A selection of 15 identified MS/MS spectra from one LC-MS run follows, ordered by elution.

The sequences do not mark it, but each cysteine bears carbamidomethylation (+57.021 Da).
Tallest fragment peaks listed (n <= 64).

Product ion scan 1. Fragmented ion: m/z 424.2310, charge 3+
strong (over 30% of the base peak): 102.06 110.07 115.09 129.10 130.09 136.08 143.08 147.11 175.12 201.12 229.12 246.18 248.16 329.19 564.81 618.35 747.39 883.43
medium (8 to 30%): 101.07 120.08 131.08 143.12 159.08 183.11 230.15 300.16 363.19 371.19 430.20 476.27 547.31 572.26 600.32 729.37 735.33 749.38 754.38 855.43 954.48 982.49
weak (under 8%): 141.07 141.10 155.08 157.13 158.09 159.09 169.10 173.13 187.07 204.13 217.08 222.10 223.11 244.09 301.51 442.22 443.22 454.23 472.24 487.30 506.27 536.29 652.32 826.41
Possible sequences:
1) AAGSERPLNEVK [90%]
PTMs: none
Precursor error: +2.7 ppm
Order taken from the database: S4-E10
Peak assignments: imm(E) at 102.06 | a2 at 115.09 | y1-H2O at 129.10 | y1-NH3 at 130.09 | b2 at 143.08 | y1 at 147.11 | y2 at 246.18 | int GSER at 430.20 | int PLNE at 454.23 | y4-NH3 at 472.24 | y9(2+) at 536.29 | y10(2+) at 564.81 | y11(2+) at 600.32

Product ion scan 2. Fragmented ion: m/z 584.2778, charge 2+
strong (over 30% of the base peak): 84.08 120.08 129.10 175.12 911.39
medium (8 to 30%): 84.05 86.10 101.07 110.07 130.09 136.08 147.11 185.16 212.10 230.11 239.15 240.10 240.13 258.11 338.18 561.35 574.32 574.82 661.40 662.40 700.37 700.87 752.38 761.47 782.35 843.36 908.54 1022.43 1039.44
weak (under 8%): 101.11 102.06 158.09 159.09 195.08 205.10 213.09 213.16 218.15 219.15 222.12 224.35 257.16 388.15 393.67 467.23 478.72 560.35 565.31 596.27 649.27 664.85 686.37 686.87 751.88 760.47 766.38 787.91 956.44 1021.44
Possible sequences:
1) KQEWEEYR [99%]
PTMs: none
Precursor error: +4.6 ppm
Order taken from the database: none
Peak assignments: imm(E-H2O) at 84.05 | imm(K-NH3) at 84.08 | imm(Q) at 101.07 | a1 at 101.11 | imm(E) at 102.06 | imm(Y) at 136.08 | y1-NH3 at 158.09 | imm(W) at 159.09 | y1 at 175.12 | b2-H2O at 239.15 | b2-NH3 at 240.13 | b2 at 257.16 | y2 at 338.18 | y3 at 467.23 | y4 at 596.27 | y5 at 782.35 | y6 at 911.39 | y7-H2O at 1021.44 | y7-NH3 at 1022.43 | y7 at 1039.44

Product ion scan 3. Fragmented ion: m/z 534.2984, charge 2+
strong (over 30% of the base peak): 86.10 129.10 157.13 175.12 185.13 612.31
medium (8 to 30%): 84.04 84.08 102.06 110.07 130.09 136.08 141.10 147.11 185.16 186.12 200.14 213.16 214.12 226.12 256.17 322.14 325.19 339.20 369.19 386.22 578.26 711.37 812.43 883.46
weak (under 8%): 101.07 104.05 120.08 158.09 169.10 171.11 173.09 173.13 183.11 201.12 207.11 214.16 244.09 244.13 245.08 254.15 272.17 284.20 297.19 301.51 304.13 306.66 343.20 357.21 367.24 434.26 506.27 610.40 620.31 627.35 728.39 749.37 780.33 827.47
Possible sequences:
1) IAATVPEPNR [99%]
PTMs: none
Precursor error: +4.8 ppm
Order taken from the database: I1-A2, P6-E7, P8-N9
Peak assignments: imm(E-H2O) at 84.04 | imm(L/I) at 86.10 | imm(E) at 102.06 | a2 at 157.13 | y1-NH3 at 158.09 | int AT at 173.09 | int TV-CO at 173.13 | y1 at 175.12 | int TV-H2O at 183.11 | b2 at 185.13 | int TV at 201.12 | int AAT-H2O at 226.12 | int AAT at 244.13 | b3 at 256.17 | y5(2+) at 306.66 | b4-H2O at 339.20 | int AATV at 343.20 | b4 at 357.21 | y3-NH3 at 369.19 | y3 at 386.22 | y5 at 612.31 | y6 at 711.37 | y7 at 812.43 | y8 at 883.46

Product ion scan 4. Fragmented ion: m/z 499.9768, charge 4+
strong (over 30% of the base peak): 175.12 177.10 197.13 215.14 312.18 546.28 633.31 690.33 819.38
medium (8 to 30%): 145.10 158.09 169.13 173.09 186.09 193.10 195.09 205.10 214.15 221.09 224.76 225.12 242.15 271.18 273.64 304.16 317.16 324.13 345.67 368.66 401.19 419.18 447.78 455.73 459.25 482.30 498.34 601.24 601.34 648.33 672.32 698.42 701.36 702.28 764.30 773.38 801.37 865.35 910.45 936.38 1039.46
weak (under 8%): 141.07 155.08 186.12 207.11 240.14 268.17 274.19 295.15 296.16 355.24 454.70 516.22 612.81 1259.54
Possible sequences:
1) ELATGEHGYGYEGSSFHR [99%]
PTMs: none
Precursor error: +3.5 ppm
Order taken from the database: E1-H7, G8-Y9, G10-Y11
Peak assignments: int AT-CO at 145.10 | int AT-H2O at 155.08 | y1-NH3 at 158.09 | int AT at 173.09 | y1 at 175.12 | int GY-CO at 193.10 | int HG at 195.09 | a2 at 215.14 | int GY at 221.09 | b2-H2O at 225.12 | y4(2+) at 273.64 | y2-NH3 at 295.15 | b3-H2O at 296.16 | y2 at 312.18 | y5(2+) at 317.16 | int GEH at 324.13 | y6(2+) at 345.67 | y7-H2O(2+) at 401.19 | y3 at 459.25 | y4 at 546.28 | y5 at 633.31 | y6-H2O at 672.32 | y6 at 690.33 | y7-H2O at 801.37 | y7 at 819.38 | y9 at 1039.46 | y11 at 1259.54

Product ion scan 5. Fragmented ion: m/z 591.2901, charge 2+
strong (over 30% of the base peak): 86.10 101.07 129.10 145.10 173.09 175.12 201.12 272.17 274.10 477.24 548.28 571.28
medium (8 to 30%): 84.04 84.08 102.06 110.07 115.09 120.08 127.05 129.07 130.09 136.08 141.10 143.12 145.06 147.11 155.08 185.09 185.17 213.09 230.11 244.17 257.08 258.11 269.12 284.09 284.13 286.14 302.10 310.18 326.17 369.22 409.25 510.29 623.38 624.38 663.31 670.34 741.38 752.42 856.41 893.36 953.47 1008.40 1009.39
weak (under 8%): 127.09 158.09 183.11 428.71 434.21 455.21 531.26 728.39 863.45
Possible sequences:
1) DLPDAVHQMR [99%]
PTMs: none
Precursor error: -0.2 ppm
Order taken from the database: D1-L2, Q8-M9
Peak assignments: imm(Q-NH3) at 84.04 | imm(L/I) at 86.10 | imm(Q) at 101.07 | imm(H) at 110.07 | y1-NH3 at 158.09 | y1 at 175.12 | a2 at 201.12 | int PDA at 284.13 | b3 at 326.17 | y7(2+) at 428.71 | y3 at 434.21 | y8(2+) at 477.24 | y4 at 571.28 | y5 at 670.34 | y6 at 741.38 | y7 at 856.41 | y8 at 953.47

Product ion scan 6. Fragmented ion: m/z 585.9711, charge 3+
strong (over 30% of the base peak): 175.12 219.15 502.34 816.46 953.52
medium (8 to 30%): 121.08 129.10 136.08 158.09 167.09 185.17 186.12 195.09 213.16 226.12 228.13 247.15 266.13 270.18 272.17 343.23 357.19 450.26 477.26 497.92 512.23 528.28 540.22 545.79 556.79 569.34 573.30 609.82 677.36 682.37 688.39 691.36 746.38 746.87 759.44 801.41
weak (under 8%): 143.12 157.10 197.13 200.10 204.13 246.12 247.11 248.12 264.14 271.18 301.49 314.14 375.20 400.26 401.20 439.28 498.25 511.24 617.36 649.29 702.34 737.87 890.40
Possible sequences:
1) FVQYAGHHGAADTLLR [99%]
PTMs: none
Precursor error: +3.5 ppm
Order taken from the database: F1-V2, A5-G6, T13-L15
Peak assignments: imm(Y) at 136.08 | y1-NH3 at 158.09 | int GH-CO at 167.09 | y1 at 175.12 | int GH at 195.09 | int GAA at 200.10 | a2 at 219.15 | int VQ at 228.13 | b2 at 247.15 | int AGH at 266.13 | y2-NH3 at 271.18 | b3-H2O at 357.19 | b3 at 375.20 | y9(2+) at 477.26 | y4 at 502.34 | y10(2+) at 545.79 | y12(2+) at 609.82 | y5 at 617.36 | b6-NH3 at 649.29 | y6 at 688.39 | y13(2+) at 691.36 | y14-H2O(2+) at 746.38 | y14-NH3(2+) at 746.87 | y7 at 759.44 | y8 at 816.46 | y9 at 953.52

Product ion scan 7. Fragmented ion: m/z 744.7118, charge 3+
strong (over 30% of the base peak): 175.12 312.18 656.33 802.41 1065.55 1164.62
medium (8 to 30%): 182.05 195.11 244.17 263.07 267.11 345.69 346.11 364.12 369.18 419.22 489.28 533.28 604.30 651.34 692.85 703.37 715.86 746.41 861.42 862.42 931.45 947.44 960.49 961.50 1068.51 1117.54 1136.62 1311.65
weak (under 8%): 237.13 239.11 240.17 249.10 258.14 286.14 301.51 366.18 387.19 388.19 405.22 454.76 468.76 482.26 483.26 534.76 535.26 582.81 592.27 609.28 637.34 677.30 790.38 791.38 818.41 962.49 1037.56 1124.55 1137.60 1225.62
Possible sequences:
1) RLPHGEFVEVHEPLSQSDR [99%]
PTMs: none
Precursor error: +2.3 ppm
Order taken from the database: R1-E6, P13-L14, S15-D18
Peak assignments: y1 at 175.12 | int VH at 237.13 | int HE-CO at 239.11 | int HE-H2O at 249.10 | int HE at 267.11 | b6(2+) at 345.69 | int EVH at 366.18 | int LPHG at 405.22 | b7(2+) at 419.22 | b8(2+) at 468.76 | b9(2+) at 533.28 | y9(2+) at 534.76 | y9(2+)+i at 535.26 | b10(2+) at 582.81 | y5 at 592.27 | b11(2+) at 651.34 | b12(2+) at 715.86 | y7 at 802.41 | y8 at 931.45 | a9 at 1037.56 | b9 at 1065.55 | y9 at 1068.51 | a10 at 1136.62 | b10 at 1164.62
Probable second peptide in the scan: DM[+15.9949]TYVALSYDHR, 2+, precursor 743.84. Ions: b2 at 263.07 | y2 at 312.18 | b3 at 364.12 | y5 at 677.30 | y6 at 790.38 | y7 at 861.42 | y8 at 960.49

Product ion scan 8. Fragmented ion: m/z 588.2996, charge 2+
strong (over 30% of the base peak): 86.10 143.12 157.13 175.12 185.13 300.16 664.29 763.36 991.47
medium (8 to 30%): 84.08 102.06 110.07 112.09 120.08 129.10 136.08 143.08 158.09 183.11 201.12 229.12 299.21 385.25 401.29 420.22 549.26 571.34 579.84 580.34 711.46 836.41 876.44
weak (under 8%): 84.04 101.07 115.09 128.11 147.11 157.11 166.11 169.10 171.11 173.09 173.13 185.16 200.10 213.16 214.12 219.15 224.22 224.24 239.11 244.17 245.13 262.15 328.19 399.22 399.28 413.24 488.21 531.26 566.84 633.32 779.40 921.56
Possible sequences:
1) AIDLVDESASR [99%]
PTMs: none
Precursor error: +1.4 ppm
Order taken from the database: A1-I2, S8-A9
Peak assignments: imm(E-H2O) at 84.04 | imm(L/I) at 86.10 | imm(E) at 102.06 | imm(R-NH3) at 112.09 | a2 at 157.13 | y1-NH3 at 158.09 | y1 at 175.12 | b2 at 185.13 | int LV-CO at 185.16 | int ID-CO at 201.12 | int LV at 213.16 | int ID at 229.12 | y2-NH3 at 245.13 | y2 at 262.15 | b3 at 300.16 | a4 at 385.25 | b4 at 413.24 | y4 at 420.22 | y5-H2O at 531.26 | y5 at 549.26 | y6 at 664.29 | y7 at 763.36 | y8 at 876.44 | y9 at 991.47

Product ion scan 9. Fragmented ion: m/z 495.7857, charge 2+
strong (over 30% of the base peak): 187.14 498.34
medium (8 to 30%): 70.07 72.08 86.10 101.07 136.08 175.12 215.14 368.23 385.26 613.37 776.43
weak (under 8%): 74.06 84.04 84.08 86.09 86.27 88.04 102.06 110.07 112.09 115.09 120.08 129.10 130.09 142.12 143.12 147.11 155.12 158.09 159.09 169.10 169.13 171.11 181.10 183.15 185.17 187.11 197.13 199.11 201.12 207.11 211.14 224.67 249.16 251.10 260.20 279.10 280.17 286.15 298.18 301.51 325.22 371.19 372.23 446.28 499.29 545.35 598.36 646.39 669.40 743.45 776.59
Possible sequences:
1) TLYDIPLR [99%]
PTMs: none
Precursor error: +2.3 ppm
Order taken from the database: T1-L2, P6-L7
Peak assignments: imm(P) at 70.07 | a1 at 74.06 | imm(L/I) at 86.10 | imm(D) at 88.04 | imm(R-NH3) at 112.09 | imm(Y) at 136.08 | y1-NH3 at 158.09 | y1 at 175.12 | int IP-CO at 183.15 | a2 at 187.14 | b2-H2O at 197.13 | int IP at 211.14 | b2 at 215.14 | int YD-CO at 251.10 | int YD at 279.10 | y3-NH3 at 368.23 | y3 at 385.26 | y4 at 498.34 | y5 at 613.37 | y6 at 776.43

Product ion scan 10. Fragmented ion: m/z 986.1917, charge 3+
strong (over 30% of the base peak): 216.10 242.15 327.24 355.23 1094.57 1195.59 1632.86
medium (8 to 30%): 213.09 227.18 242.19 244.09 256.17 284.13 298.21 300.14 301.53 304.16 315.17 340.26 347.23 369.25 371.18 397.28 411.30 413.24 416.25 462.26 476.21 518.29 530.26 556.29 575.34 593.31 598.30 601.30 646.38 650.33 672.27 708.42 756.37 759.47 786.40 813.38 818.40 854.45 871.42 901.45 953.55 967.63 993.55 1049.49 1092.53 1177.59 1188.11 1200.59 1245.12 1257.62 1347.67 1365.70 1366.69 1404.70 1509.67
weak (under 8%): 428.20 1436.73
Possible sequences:
1) VAALIDADPAMAGKPVAGIPVQHTDELEK [90%]
PTMs: none
Precursor error: +5.3 ppm
Order taken from the database: V1-A3, D6-D8, P9-K14, P15-V16, G18-I19, P20-Q22, H23-D25, E26-K29
Peak assignments: b3 at 242.15 | int AAL at 256.17 | int ADP at 284.13 | int ALI at 298.21 | int PAM at 300.14 | a4 at 327.24 | b4 at 355.23 | int AALI at 369.25 | int ALID at 413.24 | y4 at 518.29 | int PAMAGK at 556.29 | y10(2+) at 598.30 | y7 at 871.42 | y21(2+) at 1094.57 | y10-H2O at 1177.59 | y10 at 1195.59 | y24(2+) at 1245.12 | y12 at 1365.70 | y13 at 1436.73 | y15 at 1632.86

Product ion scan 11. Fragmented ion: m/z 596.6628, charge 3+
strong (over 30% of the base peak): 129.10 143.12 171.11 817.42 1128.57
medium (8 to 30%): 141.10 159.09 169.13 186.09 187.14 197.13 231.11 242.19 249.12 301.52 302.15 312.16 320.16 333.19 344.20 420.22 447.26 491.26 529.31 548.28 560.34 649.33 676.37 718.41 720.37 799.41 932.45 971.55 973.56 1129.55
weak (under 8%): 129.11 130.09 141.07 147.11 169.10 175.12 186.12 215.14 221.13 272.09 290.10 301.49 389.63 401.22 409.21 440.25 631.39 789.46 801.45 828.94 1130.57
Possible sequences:
1) VAFTLKPVDPATGASWK [99%]
PTMs: none
Precursor error: +2.7 ppm
Order taken from the database: V1-A2, F3-K6, P7-V8
Peak assignments: y1-H2O at 129.10 | y1-NH3 at 130.09 | int PA-CO at 141.10 | a2 at 143.12 | y1 at 147.11 | imm(W) at 159.09 | int PA at 169.10 | int PV-CO at 169.13 | b2 at 171.11 | int TL-CO at 187.14 | int PV at 197.13 | int TL at 215.14 | int FT-CO at 221.13 | int FT-H2O at 231.11 | int LK at 242.19 | int FT at 249.12 | int AFT-H2O at 302.15 | int PVD at 312.16 | int AFT at 320.16 | y2 at 333.19 | b4-H2O at 401.22 | y8(2+) at 409.21 | y3 at 420.22 | int KPVD at 440.25 | y4 at 491.26 | y5 at 548.28 | y6 at 649.33 | b14-NH3(2+) at 676.37 | y7 at 720.37 | y8-H2O at 799.41 | y8 at 817.42 | y9 at 932.45 | b9 at 971.55 | y11 at 1128.57

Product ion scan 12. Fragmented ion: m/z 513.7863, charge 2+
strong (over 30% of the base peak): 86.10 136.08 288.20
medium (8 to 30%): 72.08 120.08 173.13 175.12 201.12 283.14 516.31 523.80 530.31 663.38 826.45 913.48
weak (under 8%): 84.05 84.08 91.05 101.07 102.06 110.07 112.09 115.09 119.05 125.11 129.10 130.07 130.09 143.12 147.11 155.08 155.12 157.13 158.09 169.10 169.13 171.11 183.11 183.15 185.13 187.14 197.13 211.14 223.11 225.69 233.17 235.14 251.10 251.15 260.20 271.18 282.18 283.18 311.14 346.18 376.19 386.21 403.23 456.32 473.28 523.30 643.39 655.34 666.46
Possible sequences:
1) LSYFLDLR [99%]
PTMs: none
Precursor error: +3.4 ppm
Order taken from the database: none
Peak assignments: imm(L/I) at 86.10 | imm(R-NH3) at 112.09 | imm(F) at 120.08 | imm(Y) at 136.08 | y1-NH3 at 158.09 | a2 at 173.13 | y1 at 175.12 | b2-H2O at 183.11 | b2 at 201.12 | int SY-CO at 223.11 | int SY at 251.10 | y2-NH3 at 271.18 | int YF-CO at 283.14 | y2 at 288.20 | int YF at 311.14 | b3-H2O at 346.18 | int FLD at 376.19 | y3-NH3 at 386.21 | y3 at 403.23 | y4 at 516.31 | y5 at 663.38 | y6 at 826.45 | y7 at 913.48

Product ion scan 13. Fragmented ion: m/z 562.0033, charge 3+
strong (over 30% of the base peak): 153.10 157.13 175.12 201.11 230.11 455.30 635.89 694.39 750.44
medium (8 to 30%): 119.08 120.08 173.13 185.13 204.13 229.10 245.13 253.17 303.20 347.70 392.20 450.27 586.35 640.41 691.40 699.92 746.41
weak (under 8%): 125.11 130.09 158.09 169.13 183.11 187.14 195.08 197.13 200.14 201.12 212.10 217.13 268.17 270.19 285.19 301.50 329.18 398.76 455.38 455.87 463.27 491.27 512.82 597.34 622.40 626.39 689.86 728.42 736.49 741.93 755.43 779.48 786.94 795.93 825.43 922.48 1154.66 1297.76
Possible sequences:
1) AITQVFDLRPAAIIR [99%]
PTMs: none
Precursor error: +2.9 ppm
Order taken from the database: A1-I2, P10-I14
Peak assignments: imm(F) at 120.08 | a2 at 157.13 | y1-NH3 at 158.09 | y1 at 175.12 | b2 at 185.13 | int TQ-H2O at 212.10 | int TQ at 230.11 | b3-H2O at 268.17 | y2-H2O at 270.19 | int TQV at 329.18 | y7(2+) at 398.76 | y8(2+) at 455.30 | y9(2+) at 512.82 | y10(2+) at 586.35 | y11(2+) at 635.89 | y6 at 640.41 | y12-NH3(2+) at 691.40 | y12(2+) at 699.92 | y13-NH3(2+) at 741.93 | y13(2+) at 750.44 | y7-NH3 at 779.48 | y10-NH3 at 1154.66

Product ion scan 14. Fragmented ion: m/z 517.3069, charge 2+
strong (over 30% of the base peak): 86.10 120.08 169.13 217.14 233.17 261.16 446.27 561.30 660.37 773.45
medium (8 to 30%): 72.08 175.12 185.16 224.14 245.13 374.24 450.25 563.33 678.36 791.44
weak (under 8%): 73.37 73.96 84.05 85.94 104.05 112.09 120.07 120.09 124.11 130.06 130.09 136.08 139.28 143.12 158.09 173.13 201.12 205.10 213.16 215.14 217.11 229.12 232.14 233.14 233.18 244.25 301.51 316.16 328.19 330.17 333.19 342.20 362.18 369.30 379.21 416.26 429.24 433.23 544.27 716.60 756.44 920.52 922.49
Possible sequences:
1) LFLVDLTGR [99%]
PTMs: none
Precursor error: +2.4 ppm
Order taken from the database: none
Peak assignments: imm(V) at 72.08 | imm(L/I) at 86.10 | imm(R-NH3) at 112.09 | imm(F) at 120.08 | y1-NH3 at 158.09 | y1 at 175.12 | int LV-CO at 185.16 | int DL-CO at 201.12 | int LV at 213.16 | int LT at 215.14 | int DL at 229.12 | y2 at 232.14 | a2 at 233.17 | b2 at 261.16 | y3-NH3 at 316.16 | int LVD at 328.19 | int DLT at 330.17 | y3 at 333.19 | b3 at 374.24 | y4-NH3 at 429.24 | y4 at 446.27 | y5-NH3 at 544.27 | y5 at 561.30 | y6 at 660.37 | y7 at 773.45 | y8 at 920.52

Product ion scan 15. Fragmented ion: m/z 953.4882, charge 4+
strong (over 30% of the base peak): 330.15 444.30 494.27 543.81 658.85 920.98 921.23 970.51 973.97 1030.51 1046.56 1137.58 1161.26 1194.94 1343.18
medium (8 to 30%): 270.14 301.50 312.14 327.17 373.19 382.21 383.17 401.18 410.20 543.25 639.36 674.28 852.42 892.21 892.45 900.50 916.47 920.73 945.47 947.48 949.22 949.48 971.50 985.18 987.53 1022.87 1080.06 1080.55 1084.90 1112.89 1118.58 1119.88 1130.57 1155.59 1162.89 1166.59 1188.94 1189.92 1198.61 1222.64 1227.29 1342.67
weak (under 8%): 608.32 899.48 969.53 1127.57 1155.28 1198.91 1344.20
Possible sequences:
1) MPTAGTDALLRPGAQATVIGWGNTDTEVPSFPDRLR [99%]
PTMs: none
Precursor error: +2.0 ppm
Order taken from the database: P12-A16, G22-D25, P29-D33, R34-R36
Peak assignments: int PTA at 270.14 | b3-H2O at 312.14 | int PTAG at 327.17 | b3 at 330.15 | a4 at 373.19 | b4-H2O at 383.17 | b4 at 401.18 | y3 at 444.30 | y8(2+) at 494.27 | y9(2+) at 543.81 | y10(2+) at 608.32 | y5-NH3 at 639.36 | y11(2+) at 658.85 | b7 at 674.28 | y15(2+) at 852.42 | y35(4+) at 920.73 | y35(4+)+i at 920.98 | y35(4+)+2i at 921.23 | y16(2+) at 945.47 | y26(3+) at 947.48 | p-NH3(4+) at 949.22 | y8-H2O at 969.53 | y8-NH3 at 970.51 | y17(2+) at 973.97 | y27(3+) at 985.18 | y8 at 987.53 | y28(3+) at 1022.87 | y18(2+) at 1030.51 | y29(3+) at 1046.56 | y19(2+) at 1080.06 | y19(2+)+i at 1080.55 | y30(3+) at 1084.90 | y31(3+) at 1118.58 | y20(2+) at 1130.57 | y32(3+) at 1137.58 | y33(3+) at 1161.26 | y34(3+) at 1194.94 | y10-NH3 at 1198.61 | y35(3+) at 1227.29 | y25(2+) at 1342.67 | y25(2+)+i at 1343.18

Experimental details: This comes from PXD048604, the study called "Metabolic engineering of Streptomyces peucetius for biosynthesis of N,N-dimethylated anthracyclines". Derived from Streptomyces peucetius subsp. caesius. The protease used was trypsin. The instrument in this experiment was Q Exactive HF; ions were fragmented by HCD.